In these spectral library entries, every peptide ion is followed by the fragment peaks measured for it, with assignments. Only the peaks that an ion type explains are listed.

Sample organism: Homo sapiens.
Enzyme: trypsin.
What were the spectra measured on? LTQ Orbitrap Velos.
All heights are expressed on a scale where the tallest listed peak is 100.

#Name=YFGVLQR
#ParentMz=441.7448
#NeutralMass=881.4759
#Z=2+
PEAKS
72.082, 10 (Imm-V) | 86.097, 70 (Imm-L/I) | 101.071, 3 (Imm-Q) | 112.087, 1 (Imm-R-17) |
120.081, 41 (Imm-F) | 136.076, 100 (Imm-Y) | 158.092, 1 (y1-17) | 175.119, 12 (y1) |
205.097, 2 (int FG) | 242.150, 8 (int LQ) | 270.180, 1 (int GVL) | 283.144, 23 (a2) |
286.151, 6 (y2-17) | 303.176, 3 (y2) | 304.164, 1 (int FGV) | 311.138, 1 (b2) |
368.158, 1 (b3) | 399.236, 4 (y3-17) | 416.262, 5 (y3) | 515.329, 1 (y4) |
572.351, 30 (y5) | 719.414, 7 (y6)
//
Match probability: 99%

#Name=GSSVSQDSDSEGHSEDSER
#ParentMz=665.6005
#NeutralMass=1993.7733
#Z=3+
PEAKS
145.059, 6 (b2) | 175.119, 59 (y1) | 203.066, 9 (int DS) | 214.081, 44 (b3-18) |
216.097, 12 (int SQ) | 217.081, 8 (int SE) | 225.098, 39 (int HS) | 304.161, 8 (y2) |
313.150, 9 (b4-18) | 331.125, 14 (int SQD) | 391.194, 72 (y3) | 430.182, 13 (y7^2+) |
458.691, 12 (y8^2+) | 506.217, 24 (y4) | 635.259, 27 (y5) | 667.765, 10 (y12^2+) |
722.296, 100 (y6) | 725.273, 27 (y13^2+) | 832.814, 14 (y15^2+) | 859.350, 25 (y7) |
916.377, 86 (y8) | 917.360, 23 (y17-17^2+) | 1132.444, 29 (y10) | 1247.474, 15 (y11) |
1449.542, 16 (y13)
//
Match probability: 99%

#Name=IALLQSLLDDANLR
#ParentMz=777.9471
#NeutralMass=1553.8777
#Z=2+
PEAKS
157.134, 22 (a2) | 175.119, 16 (y1) | 185.129, 100 (b2) | 298.213, 63 (b3) |
473.284, 24 (y4) | 588.309, 25 (y5) | 816.421, 49 (y7) | 929.498, 25 (y8) |
1016.537, 66 (y9) | 1144.606, 23 (y10)
//
Match probability: 99%

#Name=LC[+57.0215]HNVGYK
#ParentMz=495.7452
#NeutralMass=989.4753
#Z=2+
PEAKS
72.082, 17 (Imm-V) | 84.081, 54 (Imm-K-17) | 86.097, 100 (Imm-L/I) | 110.072, 84 (Imm-H) |
129.102, 52 (y1-18) | 130.086, 41 (y1-17) | 133.043, 7 (Imm-C(cam)) | 136.076, 32 (Imm-Y) |
147.113, 54 (y1) | 186.123, 3 (int NV-28) | 214.118, 3 (int NV) | 246.127, 2 (a2) |
252.109, 21 (int HN) | 271.139, 3 (int NVG) | 298.097, 17 (int C[+57.0215]H) | 310.175, 8 (y2) |
351.176, 7 (int HNV) | 359.186, 17 (y6^2+) | 367.197, 16 (y3) | 408.198, 7 (int HNVG) |
411.179, 7 (b3) | 412.139, 9 (int C[+57.0215]HN) | 430.692, 6 (y7-17^2+) | 439.203, 6 (y7^2+) |
466.265, 11 (y4) | 511.209, 6 (int C[+57.0215]HNV) | 580.307, 14 (y5) | 681.314, 2 (b6) |
717.371, 19 (y6) | 877.397, 3 (y7)
//
Match probability: 99%